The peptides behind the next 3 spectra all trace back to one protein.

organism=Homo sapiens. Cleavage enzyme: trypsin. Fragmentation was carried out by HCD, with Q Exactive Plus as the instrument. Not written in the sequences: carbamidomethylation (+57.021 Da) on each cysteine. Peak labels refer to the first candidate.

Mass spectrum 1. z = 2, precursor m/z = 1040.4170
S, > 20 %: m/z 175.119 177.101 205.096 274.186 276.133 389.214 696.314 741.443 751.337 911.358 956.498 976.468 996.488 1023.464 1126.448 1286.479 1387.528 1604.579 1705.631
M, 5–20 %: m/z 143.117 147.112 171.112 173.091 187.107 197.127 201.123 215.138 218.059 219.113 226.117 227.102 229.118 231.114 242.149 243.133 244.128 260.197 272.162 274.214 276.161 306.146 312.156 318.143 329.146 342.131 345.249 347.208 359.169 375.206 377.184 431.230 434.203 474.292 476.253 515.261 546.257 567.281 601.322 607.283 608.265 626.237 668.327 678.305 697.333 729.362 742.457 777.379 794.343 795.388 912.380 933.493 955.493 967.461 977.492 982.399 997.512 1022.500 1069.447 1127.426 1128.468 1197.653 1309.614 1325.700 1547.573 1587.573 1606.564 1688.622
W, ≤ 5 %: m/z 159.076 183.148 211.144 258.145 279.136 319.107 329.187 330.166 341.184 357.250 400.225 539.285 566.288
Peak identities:
  143.117 int. AV-CO
  159.076 int. TG
  171.112 int. AV
  175.119 y1+
  177.101 a2+
  201.123 int. VT
  205.096 b2+
  218.059 int. GC
  219.113 int. FA
  258.145 int. VTG
  272.162 int. AVT
  274.186 y2+
  276.133 b3+
  319.107 int. TGC
  347.208 a4+
  375.206 b4+
  389.214 y3+
  476.253 b5+
  515.261 b6-H2O+
  607.283 y4+
  751.337 y6+
  794.343 b8+
  911.358 y7+
  982.399 y8+
  1069.447 y9+
  1126.448 y10+
  1286.479 y11+
  1387.528 y12+
  1547.573 y13+
  1587.573 y14-NH3+
  1604.579 y14+
  1688.622 y15-NH3+
  1705.631 y15+
Proposed sequence: GFAVTGCTCGSACGSW[Dioxidation]DVR
Reliability: strong, 90%
Also possible: none

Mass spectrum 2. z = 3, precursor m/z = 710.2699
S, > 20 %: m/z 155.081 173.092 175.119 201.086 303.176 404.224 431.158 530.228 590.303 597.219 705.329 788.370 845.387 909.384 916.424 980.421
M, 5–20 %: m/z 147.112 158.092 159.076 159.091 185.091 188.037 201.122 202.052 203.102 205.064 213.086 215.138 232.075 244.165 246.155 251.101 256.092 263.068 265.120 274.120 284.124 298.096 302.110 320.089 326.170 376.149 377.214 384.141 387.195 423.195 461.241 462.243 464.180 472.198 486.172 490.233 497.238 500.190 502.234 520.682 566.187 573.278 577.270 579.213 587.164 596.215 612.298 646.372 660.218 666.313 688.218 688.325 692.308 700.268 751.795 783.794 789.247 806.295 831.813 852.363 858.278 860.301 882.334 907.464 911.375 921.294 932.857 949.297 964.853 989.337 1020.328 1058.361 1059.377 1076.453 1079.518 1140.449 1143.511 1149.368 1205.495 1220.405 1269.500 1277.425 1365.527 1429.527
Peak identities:
  158.092 y1-NH3+
  159.076 int. TG
  159.091 immonium W
  173.092 a2+
  175.119 y1+
  185.091 int. TT-H2O
  201.086 b2+
  203.102 int. TT
  205.064 int. GM[Oxidation]
  232.075 int. CA
  246.155 y2+
  263.068 int. M[Oxidation]D
  284.124 b3-H2O+
  298.096 int. CH
  302.110 int. DW
  303.176 y3+
  320.089 int. GM[Oxidation]D
  387.195 y4-NH3+
  404.224 y4+
  486.172 b8-H2O++
  500.190 int. TTCH
  566.187 b9-H2O++
  573.278 y5-NH3+
  587.164 int. CHCQ[Deamidated]
  590.303 y5+
  700.268 b6+
  705.329 y6+
  751.795 y13-CH4SO++
  783.794 y13++
  788.370 y7-CH4SO+
  845.387 y8-CH4SO+
  852.363 y7+
  860.301 b7+
  909.384 y8+
  916.424 y9-CH4SO+
  932.857 y16-CH4SO++
  964.853 y16++
  980.421 y9+
  989.337 b8+
  1076.453 y10-CH4SO+
  1140.449 y10+
  1149.368 b9+
  1205.495 y11-CH4SO+
  1220.405 b10+
  1269.500 y11+
  1277.425 b11+
  1365.527 y12-CH4SO+
  1429.527 y12+
Proposed sequence: AETTCHCQ[Deamidated]CAGM[Oxidation]DWTGAR
Reliability: very strong, 99%
Also possible: none

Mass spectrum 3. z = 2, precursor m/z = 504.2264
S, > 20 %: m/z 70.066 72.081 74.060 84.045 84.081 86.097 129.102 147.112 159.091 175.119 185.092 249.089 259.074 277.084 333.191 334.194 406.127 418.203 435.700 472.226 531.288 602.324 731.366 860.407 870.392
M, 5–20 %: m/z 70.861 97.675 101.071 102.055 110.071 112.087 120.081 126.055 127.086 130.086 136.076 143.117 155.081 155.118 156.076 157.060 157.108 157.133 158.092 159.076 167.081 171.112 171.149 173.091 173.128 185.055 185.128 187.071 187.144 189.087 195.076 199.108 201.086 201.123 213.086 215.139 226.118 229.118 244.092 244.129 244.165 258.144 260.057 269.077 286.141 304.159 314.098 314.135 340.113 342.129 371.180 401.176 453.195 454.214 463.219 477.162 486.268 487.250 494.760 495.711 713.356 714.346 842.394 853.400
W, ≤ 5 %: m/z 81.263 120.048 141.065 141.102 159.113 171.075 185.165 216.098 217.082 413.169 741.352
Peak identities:
  84.045 immonium E-H2O
  86.097 immonium L/I
  102.055 immonium E
  112.087 immonium R-NH3
  120.048 a1+
  157.108 y1-H2O+
  158.092 y1-NH3+
  175.119 y1+
  213.086 b2-CH4SO+
  249.089 a2+
  259.074 b2-H2O+
  277.084 b2+
  304.159 y2+
  342.129 b3-CH4SO+
  401.176 y3-NH3+
  406.127 b3+
  418.203 y3+
  472.226 parent-CH4SO++
  477.162 b4+
  495.711 parent-NH3++
  531.288 y4+
  602.324 y5+
  713.356 y6-H2O+
  714.346 y6-NH3+
  731.366 y6+
  842.394 y7-H2O+
  860.407 y7+
Proposed sequence: M[Oxidation]EEAINER
Reliability: very strong, 99%
Also possible: none

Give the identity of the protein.
Resistin (RETN, Q9HD89).

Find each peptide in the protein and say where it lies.
MEEAINER (24-31), GFAVTGCTCGSACGSWDVR (66-84), AETTCHCQCAGMDWTGAR (85-102).

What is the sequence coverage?
42% of the sequence (45 out of 108 residues).